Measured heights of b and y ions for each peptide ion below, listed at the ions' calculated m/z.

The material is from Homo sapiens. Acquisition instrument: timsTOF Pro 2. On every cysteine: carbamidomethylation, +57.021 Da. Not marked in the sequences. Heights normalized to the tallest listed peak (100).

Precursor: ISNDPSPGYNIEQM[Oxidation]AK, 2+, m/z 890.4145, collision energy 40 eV
365.185 45 y(3)
430.193 67 b(4)
493.244 67 y(4)
527.246 45 b(5)
614.278 100 b(6)
622.286 45 y(5)
735.371 31 y(6)
849.413 47 y(7)
1012.477 11 y(8)
1045.458 49 b(10)
1069.498 23 y(9)
1166.551 40 y(10)
1253.583 21 y(11)
1350.636 20 y(12)

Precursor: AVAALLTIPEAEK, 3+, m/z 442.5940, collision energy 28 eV
347.193 100 y(3)
476.235 93 y(4)
539.355 52 b(6)
573.288 100 y(5)
640.403 44 b(7)
686.372 100 y(6)
753.487 44 b(8)
787.420 45 y(7)
900.504 23 y(8)

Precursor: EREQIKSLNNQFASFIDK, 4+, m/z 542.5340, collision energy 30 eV
286.151 86 b(2)
522.292 54 y(4)
543.252 100 b(4)
549.799 91 b(9)++
606.820 34 b(10)++
609.324 50 y(5)
656.336 58 b(5)
670.849 72 b(11)++
680.361 42 y(6)
744.384 39 b(12)++
827.430 51 y(7)
955.488 45 y(8)

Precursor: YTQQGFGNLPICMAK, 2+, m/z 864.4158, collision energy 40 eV
265.118 100 b(2)
509.221 65 y(4)
521.235 61 b(4)
578.257 7 b(5)
622.305 79 y(5)
719.358 90 y(6)
725.325 74 b(6)
782.347 51 b(7)
832.442 84 y(7)
896.390 49 b(8)
946.485 38 y(8)
1003.506 71 y(9)
1009.474 65 b(9)
1150.575 91 y(10)
1207.596 46 y(11)
1219.611 42 b(11)
1335.655 71 y(12)

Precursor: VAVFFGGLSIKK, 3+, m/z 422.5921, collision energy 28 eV
417.250 36 b(4)
425.263 90 y(8)++
475.324 77 y(4)
548.332 75 y(10)++
645.429 100 y(6)
702.451 19 y(7)
849.519 92 y(8)
996.588 65 y(9)

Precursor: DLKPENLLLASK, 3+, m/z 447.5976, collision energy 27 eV
234.145 19 y(2)
305.182 19 y(3)
405.721 20 b(7)++
418.266 25 y(4)
531.350 100 y(5)
556.837 14 y(10)++
583.309 19 b(5)
644.434 14 y(6)
697.352 45 b(6)
758.477 18 y(7)
810.436 22 b(7)
984.572 21 y(9)

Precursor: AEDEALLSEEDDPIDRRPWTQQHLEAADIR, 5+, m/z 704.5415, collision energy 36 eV
288.203 95 y(2)
316.114 100 b(3)
445.157 76 b(4)
474.267 56 y(4)
516.194 60 b(5)
545.304 45 y(5)
629.278 34 b(6)
674.347 74 y(6)
734.371 77 y(12)++
787.431 69 y(7)
829.394 57 b(8)
938.998 26 y(15)++
1101.580 92 y(18)++

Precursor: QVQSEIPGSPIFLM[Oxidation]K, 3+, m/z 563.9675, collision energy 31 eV
356.193 53 b(3)
407.232 58 y(3)
443.225 100 b(4)
503.276 98 y(9)++
554.301 69 y(4)
572.267 83 b(5)
685.352 69 b(6)
764.438 43 y(6)
851.470 44 y(7)
908.491 43 y(8)